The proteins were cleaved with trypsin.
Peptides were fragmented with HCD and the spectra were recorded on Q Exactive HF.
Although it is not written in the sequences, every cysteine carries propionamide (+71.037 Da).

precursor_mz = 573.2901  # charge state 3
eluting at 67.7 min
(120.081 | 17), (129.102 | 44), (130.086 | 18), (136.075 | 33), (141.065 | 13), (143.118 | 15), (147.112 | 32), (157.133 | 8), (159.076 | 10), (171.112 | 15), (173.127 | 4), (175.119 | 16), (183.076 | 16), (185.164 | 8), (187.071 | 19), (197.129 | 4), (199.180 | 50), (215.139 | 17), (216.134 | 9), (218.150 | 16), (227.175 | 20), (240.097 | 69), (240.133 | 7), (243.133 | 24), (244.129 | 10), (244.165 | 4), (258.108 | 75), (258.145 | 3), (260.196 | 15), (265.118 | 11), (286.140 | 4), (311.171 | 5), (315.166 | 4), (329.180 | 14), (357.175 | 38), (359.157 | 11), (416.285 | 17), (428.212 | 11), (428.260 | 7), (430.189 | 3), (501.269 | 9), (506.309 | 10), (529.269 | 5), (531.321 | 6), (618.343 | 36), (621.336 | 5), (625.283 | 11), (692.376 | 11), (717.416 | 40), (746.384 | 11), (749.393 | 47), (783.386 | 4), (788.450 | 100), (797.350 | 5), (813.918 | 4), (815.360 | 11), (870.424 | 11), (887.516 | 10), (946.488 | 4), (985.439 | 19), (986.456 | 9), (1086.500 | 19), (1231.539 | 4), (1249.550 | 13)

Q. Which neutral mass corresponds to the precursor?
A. In daltons, 1716.848, from (m/z − 1.00728) × 3.

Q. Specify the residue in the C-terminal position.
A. Residue: lysine (K).

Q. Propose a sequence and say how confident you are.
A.
1. LLLEYTDSSYEEKK (firm)

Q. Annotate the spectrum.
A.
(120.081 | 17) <n/a>, (129.102 | 44) <y1-H2O>, (130.086 | 18) <y1-NH3>, (136.075 | 33) <immonium Y>, (141.065 | 13) <n/a>, (143.118 | 15) <n/a>, (147.112 | 32) <y1>, (157.133 | 8) <n/a>, (159.076 | 10) <n/a>, (171.112 | 15) <n/a>, (173.127 | 4) <n/a>, (175.119 | 16) <n/a>, (183.076 | 16) <n/a>, (185.164 | 8) <n/a>, (187.071 | 19) <n/a>, (197.129 | 4) <n/a>, (199.180 | 50) <a2>, (215.139 | 17) <n/a>, (216.134 | 9) <n/a>, (218.150 | 16) <n/a>, (227.175 | 20) <b2>, (240.097 | 69) <n/a>, (240.133 | 7) <n/a>, (243.133 | 24) <n/a>, (244.129 | 10) <n/a>, (244.165 | 4) <n/a>, (258.108 | 75) <n/a>, (258.145 | 3) <y4-H2O++>, (260.196 | 15) <n/a>, (265.118 | 11) <n/a>, (286.140 | 4) <n/a>, (311.171 | 5) <n/a>, (315.166 | 4) <n/a>, (329.180 | 14) <n/a>, (357.175 | 38) <n/a>, (359.157 | 11) <n/a>, (416.285 | 17) <n/a>, (428.212 | 11) <n/a>, (428.260 | 7) <n/a>, (430.189 | 3) <n/a>, (501.269 | 9) <n/a>, (506.309 | 10) <n/a>, (529.269 | 5) <n/a>, (531.321 | 6) <n/a>, (618.343 | 36) <n/a>, (621.336 | 5) <n/a>, (625.283 | 11) <y10++>, (692.376 | 11) <n/a>, (717.416 | 40) <n/a>, (746.384 | 11) <n/a>, (749.393 | 47) <n/a>, (783.386 | 4) <y6>, (788.450 | 100) <n/a>, (797.350 | 5) <n/a>, (813.918 | 4) <n/a>, (815.360 | 11) <n/a>, (870.424 | 11) <y7>, (887.516 | 10) <n/a>, (946.488 | 4) <n/a>, (985.439 | 19) <y8>, (986.456 | 9) <n/a>, (1086.500 | 19) <y9>, (1231.539 | 4) <y10-H2O>, (1249.550 | 13) <y10>

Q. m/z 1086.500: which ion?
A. m/z 1086.500, ion y9, the last 9 residues (TDSSYEEKK), charge 1+.

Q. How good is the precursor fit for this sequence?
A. Theoretical m/z 573.2892; mass error +1.6 ppm.

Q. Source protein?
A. Glutathione S-transferase Mu 4 (GSTM4, Q03013), residues 19 to 32 (other genes whose proteins hold it: 2).